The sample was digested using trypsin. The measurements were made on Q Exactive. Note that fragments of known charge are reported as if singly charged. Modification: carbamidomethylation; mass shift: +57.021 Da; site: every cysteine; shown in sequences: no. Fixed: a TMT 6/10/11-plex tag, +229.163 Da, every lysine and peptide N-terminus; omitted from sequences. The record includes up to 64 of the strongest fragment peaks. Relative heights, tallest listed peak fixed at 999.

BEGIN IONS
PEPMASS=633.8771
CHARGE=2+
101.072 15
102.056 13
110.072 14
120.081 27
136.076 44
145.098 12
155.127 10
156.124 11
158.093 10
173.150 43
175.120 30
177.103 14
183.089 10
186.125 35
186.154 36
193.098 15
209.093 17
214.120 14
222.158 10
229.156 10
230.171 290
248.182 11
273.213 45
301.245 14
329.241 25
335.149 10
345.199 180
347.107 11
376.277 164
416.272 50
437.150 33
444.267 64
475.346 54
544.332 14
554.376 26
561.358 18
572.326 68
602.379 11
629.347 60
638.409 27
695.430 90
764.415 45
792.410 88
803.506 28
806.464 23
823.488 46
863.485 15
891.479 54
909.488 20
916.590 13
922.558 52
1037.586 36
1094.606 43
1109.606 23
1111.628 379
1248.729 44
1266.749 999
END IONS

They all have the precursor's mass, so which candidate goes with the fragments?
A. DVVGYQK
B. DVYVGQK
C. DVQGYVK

Best fit: C
The b and y ions that match come to 6 for A, 7 for B and 12 for C.

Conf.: 99%
Assignments: y1 = 376.28; y2 = 475.35; y3 = 638.41; y4 = 695.43; y5 = 823.49; y6 = 922.56; b1 = 345.20; b2 = 444.27; b3 = 572.33; b4 = 629.35; b5 = 792.41; b6 = 891.48; y5-17 = 806.46; a2 = 416.27; a3 = 544.33; a5 = 764.42; a6 = 863.49; p = 1266.75; imm. Q = 101.07; imm. Y = 136.08; cleaved tag = 230.17